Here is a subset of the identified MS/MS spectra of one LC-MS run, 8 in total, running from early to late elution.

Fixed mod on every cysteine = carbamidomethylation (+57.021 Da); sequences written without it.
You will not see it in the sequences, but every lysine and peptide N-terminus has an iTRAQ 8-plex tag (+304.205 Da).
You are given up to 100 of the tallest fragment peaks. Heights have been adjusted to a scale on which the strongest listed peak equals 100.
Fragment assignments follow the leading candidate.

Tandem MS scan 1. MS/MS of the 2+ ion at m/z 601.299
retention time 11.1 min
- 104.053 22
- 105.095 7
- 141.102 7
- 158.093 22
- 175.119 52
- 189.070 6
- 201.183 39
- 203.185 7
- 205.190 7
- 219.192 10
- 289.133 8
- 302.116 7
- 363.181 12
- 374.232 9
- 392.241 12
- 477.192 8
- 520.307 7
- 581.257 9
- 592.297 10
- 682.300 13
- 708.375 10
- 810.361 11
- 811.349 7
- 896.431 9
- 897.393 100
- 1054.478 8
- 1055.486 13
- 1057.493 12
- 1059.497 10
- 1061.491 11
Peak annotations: y1 +R 175.12, y3 +GM 363.18, y5 +SM 581.26, y6 +T 682.30, y7 +Q 810.36, b1 +S 392.24, b2 +Q 520.31, b4 +TS 708.38, b6 +MG 896.43, y1-NH3 158.09, y2-NH3 289.13, y4-NH3 477.19, p-H2O²⁺ 592.30, internal-MG 189.07, immonium M 104.05
Best match: SQTSMGMR
Estimated probability: 99%

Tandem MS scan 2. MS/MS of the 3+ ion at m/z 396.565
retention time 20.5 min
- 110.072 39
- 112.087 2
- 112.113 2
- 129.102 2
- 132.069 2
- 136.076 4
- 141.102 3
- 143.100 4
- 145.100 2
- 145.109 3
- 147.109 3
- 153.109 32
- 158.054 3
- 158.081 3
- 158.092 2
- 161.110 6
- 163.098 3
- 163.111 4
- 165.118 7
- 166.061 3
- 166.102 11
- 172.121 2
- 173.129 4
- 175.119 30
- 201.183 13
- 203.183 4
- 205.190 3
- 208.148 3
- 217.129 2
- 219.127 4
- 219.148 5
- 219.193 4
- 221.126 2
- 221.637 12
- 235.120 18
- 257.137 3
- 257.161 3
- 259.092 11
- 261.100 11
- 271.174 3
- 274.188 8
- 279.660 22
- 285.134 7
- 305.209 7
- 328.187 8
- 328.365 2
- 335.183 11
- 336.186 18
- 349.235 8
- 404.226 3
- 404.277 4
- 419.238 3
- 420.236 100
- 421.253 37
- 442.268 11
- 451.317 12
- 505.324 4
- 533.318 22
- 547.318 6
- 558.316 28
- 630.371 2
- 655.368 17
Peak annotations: y1 +R 175.12, y2 +V 274.19, y3 +F 421.25, y4 +H 558.32, y4²⁺ 279.66, y5 +P 655.37, y5²⁺ 328.19, y5³⁺ 219.13, b1 +D 420.24, b2 +L 533.32, b3 +P 630.37, y1-NH3 158.09, y2-NH3 257.16, y3-NH3 404.23, a2 505.32, internal-PH 235.12, internal-HF-CO 257.14, internal-HF 285.13, immonium H 110.07, immonium R-NH3 112.09
Best match: DLPHFVR
Estimated probability: 99%

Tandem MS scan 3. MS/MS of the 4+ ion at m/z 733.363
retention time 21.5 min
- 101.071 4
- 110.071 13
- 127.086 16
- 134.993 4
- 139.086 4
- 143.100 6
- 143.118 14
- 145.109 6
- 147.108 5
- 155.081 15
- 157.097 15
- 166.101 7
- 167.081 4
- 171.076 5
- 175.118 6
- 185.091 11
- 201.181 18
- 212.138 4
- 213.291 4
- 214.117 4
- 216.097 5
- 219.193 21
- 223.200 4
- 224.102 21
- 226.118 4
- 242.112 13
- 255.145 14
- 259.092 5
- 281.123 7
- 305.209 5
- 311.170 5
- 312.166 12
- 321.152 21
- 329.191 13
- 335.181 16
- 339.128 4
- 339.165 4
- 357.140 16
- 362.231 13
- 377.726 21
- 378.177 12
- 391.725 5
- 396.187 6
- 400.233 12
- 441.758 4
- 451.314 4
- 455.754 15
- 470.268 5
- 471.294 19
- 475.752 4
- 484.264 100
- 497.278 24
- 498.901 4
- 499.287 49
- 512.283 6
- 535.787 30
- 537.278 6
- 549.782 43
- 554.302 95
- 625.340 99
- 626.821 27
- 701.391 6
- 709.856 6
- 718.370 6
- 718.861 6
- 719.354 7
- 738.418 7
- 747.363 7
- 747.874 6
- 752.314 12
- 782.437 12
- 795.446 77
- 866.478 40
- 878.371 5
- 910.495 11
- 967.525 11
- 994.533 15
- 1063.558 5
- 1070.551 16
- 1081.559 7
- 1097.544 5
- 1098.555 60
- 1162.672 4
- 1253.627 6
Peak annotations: y1 +R 175.12, y3 +GP 329.19, y4 +A 400.23, y5 +P 497.28, y6 +G 554.30, y7 +A 625.34, y8 +I 738.42, y9 +G 795.45, y10 +A 866.48, y12 +GA 994.53, y13 +S 1081.56, y15 +GD 1253.63, y17²⁺ +PS 719.35, y18²⁺ +G 747.87, b1 +G 362.23, b2 +H 499.29, b4²⁺ +P(ox)G 335.18, b5 +L 782.44, b5²⁺ 391.73, b6 +Q 910.50, b6²⁺ 455.75, b7 +G 967.53, b7²⁺ 484.26, b8 +M 1098.56, b8²⁺ 549.78, b10²⁺ +PG 626.82, b12²⁺ +PS 718.86, b13²⁺ +G 747.36, y2-NH3 255.15, y3-NH3 312.17, y6-NH3 537.28, y13-H2O 1063.56, b7-NH3²⁺ 475.75, b12-H2O²⁺ 709.86, a2 471.29, internal-PG-CO 127.09, internal-PG 155.08, internal-PS-CO 157.10, internal-PS-H2O 167.08, internal-P(ox)G 171.08, internal-PS 185.09, internal-SGA 216.10, internal-GPS-H2O 224.10, internal-AGP 226.12, internal-GPS 242.11, internal-PGPS 339.17, internal-PSGD 357.14, internal-PGPSG 396.19, immonium Q 101.07, immonium H 110.07, intact tag 305.21
Best match: GHP(ox)GLQGMPGPSGPSGDSGAAGIAGPAGPR
Estimated probability: 98%

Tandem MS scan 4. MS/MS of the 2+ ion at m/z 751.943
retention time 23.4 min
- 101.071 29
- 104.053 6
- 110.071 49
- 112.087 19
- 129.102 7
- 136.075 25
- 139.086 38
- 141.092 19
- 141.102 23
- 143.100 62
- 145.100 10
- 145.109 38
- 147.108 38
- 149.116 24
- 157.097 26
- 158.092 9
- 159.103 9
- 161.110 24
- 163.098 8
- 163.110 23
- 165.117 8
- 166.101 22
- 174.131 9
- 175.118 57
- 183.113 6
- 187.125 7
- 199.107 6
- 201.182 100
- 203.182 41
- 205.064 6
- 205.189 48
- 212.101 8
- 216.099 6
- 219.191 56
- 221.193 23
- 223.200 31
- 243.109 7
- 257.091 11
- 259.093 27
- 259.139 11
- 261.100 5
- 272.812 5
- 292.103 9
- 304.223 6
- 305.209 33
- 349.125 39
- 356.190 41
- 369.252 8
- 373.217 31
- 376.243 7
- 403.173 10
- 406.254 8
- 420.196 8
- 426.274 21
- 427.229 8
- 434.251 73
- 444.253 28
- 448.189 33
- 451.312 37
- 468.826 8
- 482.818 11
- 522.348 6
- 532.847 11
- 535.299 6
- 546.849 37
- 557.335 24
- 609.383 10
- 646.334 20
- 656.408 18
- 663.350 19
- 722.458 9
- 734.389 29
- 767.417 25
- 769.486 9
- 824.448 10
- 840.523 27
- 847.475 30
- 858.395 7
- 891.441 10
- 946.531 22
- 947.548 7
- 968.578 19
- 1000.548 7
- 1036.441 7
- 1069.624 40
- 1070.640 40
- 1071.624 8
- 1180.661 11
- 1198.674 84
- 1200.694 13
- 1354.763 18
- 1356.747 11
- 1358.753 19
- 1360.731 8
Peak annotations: y1 +R 175.12, y3 +PT 373.22, y4 +A 444.25, y5 +L 557.34, y6 +V 656.41, y7 +L 769.49, y8 +A 840.52, y9 +Q 968.58, y10 +T 1069.62, b1 +E 434.25, b2 +T 535.30, b3 +Q 663.35, b4 +A 734.39, b5 +L 847.48, y1-NH3 158.09, y2-NH3 259.14, y3-NH3 356.19, y4-NH3 427.23, y7-H2O²⁺ 376.24, b3-NH3 646.33, a1 406.25, immonium Q 101.07, immonium R-NH3 112.09, intact tag 305.21
Best match: ETQALVLAPTR
Estimated probability: 99%

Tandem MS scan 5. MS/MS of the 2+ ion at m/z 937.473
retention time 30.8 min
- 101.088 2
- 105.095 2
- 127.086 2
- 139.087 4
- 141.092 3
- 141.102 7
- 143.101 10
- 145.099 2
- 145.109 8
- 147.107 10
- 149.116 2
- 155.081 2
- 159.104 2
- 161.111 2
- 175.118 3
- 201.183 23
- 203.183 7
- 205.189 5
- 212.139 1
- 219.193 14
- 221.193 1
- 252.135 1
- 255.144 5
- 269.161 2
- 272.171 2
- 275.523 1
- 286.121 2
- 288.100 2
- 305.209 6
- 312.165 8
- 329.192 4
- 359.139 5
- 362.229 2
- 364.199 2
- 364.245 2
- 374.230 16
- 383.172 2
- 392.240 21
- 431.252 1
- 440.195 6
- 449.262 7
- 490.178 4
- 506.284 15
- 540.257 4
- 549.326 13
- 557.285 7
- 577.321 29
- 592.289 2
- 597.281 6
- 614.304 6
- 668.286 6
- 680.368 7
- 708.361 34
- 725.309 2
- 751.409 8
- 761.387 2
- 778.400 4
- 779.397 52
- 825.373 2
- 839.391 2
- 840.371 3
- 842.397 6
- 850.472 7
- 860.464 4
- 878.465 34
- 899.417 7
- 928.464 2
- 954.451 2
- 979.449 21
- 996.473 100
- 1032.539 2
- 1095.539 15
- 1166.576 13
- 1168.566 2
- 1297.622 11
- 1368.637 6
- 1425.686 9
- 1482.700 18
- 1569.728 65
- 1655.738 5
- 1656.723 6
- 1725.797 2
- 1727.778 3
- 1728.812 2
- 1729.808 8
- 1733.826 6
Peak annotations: y1 +R 175.12, y2 +P 272.17, y3 +G 329.19, y5 +PM 557.29, y6 +G 614.30, y8 +PM 842.40, y9 +G 899.42, y10 +P 996.47, y11 +V 1095.54, y12 +A 1166.58, y13 +M 1297.62, y16 +GGA 1482.70, b1 +S 392.24, b2 +G 449.26, b3 +G 506.28, b4 +A 577.32, b5 +M 708.36, b6 +A 779.40, b7 +V 878.47, b9 +PG 1032.54, y2-NH3 255.14, y3-NH3 312.17, y5-NH3 540.26, y6-NH3 597.28, y8-NH3 825.37, y10-NH3 979.45, b2-H2O 431.25, b6-H2O 761.39, b7-H2O 860.46, a1 364.25, a4 549.33, a5 680.37, a6 751.41, a7 850.47, p-H2O²⁺ 928.46, internal-PG-CO 127.09, internal-PG 155.08, internal-PGP 252.14, internal-GPM 286.12, internal-PGPM 383.17, internal-PGPMG 440.20, intact tag 305.21
Best match: SGGAMAVPGPMGPMGPR
Estimated probability: 99%

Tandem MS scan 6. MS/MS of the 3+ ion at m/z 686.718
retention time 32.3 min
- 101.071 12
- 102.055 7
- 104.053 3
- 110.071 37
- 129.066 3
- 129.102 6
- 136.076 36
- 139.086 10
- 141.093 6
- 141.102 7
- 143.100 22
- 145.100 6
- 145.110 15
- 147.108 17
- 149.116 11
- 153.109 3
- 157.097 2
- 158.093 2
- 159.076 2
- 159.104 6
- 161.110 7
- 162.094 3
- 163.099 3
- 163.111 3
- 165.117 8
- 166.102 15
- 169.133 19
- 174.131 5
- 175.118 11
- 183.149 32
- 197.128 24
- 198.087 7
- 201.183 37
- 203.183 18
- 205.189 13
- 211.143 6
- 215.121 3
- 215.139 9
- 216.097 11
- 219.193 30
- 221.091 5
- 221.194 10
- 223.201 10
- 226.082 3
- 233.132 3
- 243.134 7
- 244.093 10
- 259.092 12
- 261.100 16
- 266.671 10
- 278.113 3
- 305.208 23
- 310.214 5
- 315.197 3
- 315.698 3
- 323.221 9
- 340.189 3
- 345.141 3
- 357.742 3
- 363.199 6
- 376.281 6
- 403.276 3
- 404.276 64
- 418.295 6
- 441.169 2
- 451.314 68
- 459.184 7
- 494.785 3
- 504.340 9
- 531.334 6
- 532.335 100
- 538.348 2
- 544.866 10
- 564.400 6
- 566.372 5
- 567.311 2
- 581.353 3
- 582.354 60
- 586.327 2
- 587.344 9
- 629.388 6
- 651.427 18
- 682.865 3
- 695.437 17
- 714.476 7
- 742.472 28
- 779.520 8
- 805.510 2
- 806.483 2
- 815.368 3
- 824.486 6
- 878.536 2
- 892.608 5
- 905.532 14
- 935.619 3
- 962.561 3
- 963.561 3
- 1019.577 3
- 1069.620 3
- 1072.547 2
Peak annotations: y1 +K 451.31, y2 +M 582.35, y3 +I 695.44, y4 +E 824.49, b1 +V 404.28, b2 +Q 532.34, b3 +P 629.39, b4 +I 742.47, b5 +Y 905.53, b6 +G 962.56, b7 +G 1019.58, a1 376.28, a2 504.34, a4 714.48, internal-GGT-H2O 198.09, internal-GGT 216.10, internal-YGG 278.11, immonium Q 101.07, immonium E 102.06, immonium M 104.05, immonium Y 136.08, intact tag 305.21, b6+i 963.56
Best match: VQPIYGGTNEIMK
Estimated probability: 99%

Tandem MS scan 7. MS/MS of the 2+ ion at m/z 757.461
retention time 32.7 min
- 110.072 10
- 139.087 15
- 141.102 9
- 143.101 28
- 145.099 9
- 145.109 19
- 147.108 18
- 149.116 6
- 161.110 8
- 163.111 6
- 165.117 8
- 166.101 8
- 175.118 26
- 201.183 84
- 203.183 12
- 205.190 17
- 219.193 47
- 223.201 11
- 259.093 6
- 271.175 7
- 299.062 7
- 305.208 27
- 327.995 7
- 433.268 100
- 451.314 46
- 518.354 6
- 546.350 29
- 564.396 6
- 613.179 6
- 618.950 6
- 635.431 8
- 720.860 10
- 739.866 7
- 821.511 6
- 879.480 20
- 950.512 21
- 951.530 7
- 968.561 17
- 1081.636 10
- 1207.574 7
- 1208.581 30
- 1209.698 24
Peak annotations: y1 +K 451.31, y2 +I 564.40, y3 +A 635.43, y6 +FGE 968.56, y7 +I 1081.64, b1 +Q 433.27, b2 +I 546.35, b5 +FGE 879.48, b6 +A 950.51, y6-NH3 951.53, a2 518.35, intact tag 305.21
Best match: QIFGEAIK
Estimated probability: 99%

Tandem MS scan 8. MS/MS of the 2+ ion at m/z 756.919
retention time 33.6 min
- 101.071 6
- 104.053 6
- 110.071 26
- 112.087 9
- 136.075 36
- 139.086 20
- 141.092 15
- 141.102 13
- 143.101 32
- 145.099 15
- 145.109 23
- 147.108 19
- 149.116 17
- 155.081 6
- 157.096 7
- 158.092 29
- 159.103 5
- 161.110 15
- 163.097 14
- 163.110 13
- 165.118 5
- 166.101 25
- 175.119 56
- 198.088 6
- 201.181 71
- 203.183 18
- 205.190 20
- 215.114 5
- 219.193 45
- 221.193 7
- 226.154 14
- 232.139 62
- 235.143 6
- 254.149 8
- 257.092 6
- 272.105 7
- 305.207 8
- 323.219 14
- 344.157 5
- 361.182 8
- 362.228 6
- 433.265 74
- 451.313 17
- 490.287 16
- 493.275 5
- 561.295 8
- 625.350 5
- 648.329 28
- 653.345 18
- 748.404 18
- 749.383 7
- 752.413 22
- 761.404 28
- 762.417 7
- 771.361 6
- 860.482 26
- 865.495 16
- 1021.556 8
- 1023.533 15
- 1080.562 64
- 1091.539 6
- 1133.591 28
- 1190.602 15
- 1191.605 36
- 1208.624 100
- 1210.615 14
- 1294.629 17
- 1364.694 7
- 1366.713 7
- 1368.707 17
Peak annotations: y1 +R 175.12, y2 +G 232.14, y3 +E 361.18, y5 +SI 561.30, y6 +S 648.33, y7 +L 761.40, y8 +V 860.48, y9 +Y 1023.53, y10 +G 1080.56, b1 +Q 433.27, b2 +G 490.29, b3 +Y 653.35, b4 +V 752.41, b5 +L 865.50, y1-NH3 158.09, y2-NH3 215.11, y3-NH3 344.16, b7-H2O 1021.56, a3 625.35, p-NH3²⁺ 748.40, immonium Q 101.07, immonium R-NH3 112.09, immonium Y 136.08
Best match: QGYVLSSIEGR
Estimated probability: 99%

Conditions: enzyme=trypsin. Analysis was carried out on Q Exactive.